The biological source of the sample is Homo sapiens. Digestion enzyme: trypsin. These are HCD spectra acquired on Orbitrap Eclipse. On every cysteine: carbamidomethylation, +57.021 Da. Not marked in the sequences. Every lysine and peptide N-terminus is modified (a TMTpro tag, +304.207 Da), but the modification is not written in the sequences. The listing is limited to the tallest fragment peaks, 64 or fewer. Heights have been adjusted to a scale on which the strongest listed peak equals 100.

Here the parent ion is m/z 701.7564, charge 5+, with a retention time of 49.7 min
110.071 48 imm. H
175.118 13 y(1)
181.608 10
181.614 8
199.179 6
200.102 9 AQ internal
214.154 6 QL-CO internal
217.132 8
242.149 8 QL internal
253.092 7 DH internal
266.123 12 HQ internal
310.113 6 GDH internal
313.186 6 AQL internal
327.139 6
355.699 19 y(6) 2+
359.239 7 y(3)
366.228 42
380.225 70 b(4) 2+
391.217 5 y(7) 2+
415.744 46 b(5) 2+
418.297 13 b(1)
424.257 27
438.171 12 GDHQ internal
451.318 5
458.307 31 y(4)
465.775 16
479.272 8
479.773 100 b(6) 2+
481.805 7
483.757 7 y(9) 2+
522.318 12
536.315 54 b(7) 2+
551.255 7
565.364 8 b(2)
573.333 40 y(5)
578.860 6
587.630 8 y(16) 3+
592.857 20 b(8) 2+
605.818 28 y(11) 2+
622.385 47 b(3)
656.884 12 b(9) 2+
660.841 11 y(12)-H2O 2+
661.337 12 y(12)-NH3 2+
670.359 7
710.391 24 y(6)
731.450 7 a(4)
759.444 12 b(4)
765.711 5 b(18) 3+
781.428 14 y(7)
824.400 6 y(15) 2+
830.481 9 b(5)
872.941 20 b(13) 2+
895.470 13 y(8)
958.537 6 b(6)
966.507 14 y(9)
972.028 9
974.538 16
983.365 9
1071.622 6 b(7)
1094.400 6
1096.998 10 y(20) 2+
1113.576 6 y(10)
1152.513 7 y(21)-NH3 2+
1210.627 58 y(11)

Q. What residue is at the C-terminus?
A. R, that is, arginine.

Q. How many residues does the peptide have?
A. The peptide is 29 residues long.

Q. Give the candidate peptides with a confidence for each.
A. LFGHAQLIQSDDDIGDHQPFANAHDVLAR (confidence 99%)

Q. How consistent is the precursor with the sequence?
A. The m/z should be 701.7574 in theory, so the error is -1.4 ppm.